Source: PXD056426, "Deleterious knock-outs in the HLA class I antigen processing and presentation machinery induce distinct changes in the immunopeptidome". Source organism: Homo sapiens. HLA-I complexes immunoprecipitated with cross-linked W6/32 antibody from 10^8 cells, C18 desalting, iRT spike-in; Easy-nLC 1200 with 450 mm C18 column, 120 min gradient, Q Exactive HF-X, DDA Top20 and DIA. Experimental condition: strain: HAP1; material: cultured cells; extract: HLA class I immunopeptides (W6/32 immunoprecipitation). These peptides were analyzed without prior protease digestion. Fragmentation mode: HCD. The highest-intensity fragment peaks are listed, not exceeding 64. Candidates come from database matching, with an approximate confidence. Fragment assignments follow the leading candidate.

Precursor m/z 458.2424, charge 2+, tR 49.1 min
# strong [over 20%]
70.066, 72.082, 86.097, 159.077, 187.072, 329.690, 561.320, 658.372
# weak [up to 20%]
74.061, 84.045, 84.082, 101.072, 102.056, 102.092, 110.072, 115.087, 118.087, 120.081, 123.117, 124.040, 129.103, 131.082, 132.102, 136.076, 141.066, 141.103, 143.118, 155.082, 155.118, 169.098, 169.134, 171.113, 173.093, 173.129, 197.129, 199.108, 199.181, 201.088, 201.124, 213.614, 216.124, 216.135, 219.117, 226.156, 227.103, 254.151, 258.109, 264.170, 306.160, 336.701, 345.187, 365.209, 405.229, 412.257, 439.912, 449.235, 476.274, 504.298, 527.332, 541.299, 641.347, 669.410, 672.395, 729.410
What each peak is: 306.160 [y2], 405.229 [y3], 504.298 [y4], 561.320 [y5], 658.372 [y6], 329.690 [y6^2+], 729.410 [y7], 365.209 [y7^2+], 187.072 [b2], 258.109 [b3], 641.347 [y6-NH3], 159.077 [a2], 449.235 [p-H2O^2+], 141.103 [int AP-CO], 155.082 [int PG], 169.098 [int AP], 173.093 [int EA-CO], 201.088 [int EA], 254.151 [int PGV], 70.066 [immonium P], 72.082 [immonium V], 84.045 [immonium E-H2O], 102.056 [immonium E]
Best candidate: GEAPGVVRM
Estimated confidence: 0.99
Could also be: none in contention
Chemical formula: C38H66N12O12S | Monoisotopic mass: 914.4644 Da | Share of listed intensity explained: 69% | Bond coverage: 6 of 8 | Taxon: Homo sapiens | Observed mass: 914.470 Da